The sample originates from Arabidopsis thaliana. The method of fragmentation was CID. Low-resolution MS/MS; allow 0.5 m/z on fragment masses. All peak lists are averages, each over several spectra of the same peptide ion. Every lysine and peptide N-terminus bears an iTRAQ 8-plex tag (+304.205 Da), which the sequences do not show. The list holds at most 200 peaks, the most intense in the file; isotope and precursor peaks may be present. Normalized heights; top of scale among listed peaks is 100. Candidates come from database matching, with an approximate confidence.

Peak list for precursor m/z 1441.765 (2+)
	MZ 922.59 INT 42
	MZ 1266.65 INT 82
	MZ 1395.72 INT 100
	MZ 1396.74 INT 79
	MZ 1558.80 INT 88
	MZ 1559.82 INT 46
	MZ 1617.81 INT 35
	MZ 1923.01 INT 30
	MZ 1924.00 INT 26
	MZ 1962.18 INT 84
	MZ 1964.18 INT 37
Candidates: {"AIGFIDTMIEYSYNNGPIQK": 0.90}
Chemical formula: C117[13C]14H204N30[15N]2O38S
Bonds covered: 5 of 19
Identified fragments:
1266.65  b9
1395.72  b10
1396.74  b10 isotope
1558.80  b11
1559.82  b11 isotope
1923.01  b14
1924.00  b14 isotope
1962.18  y14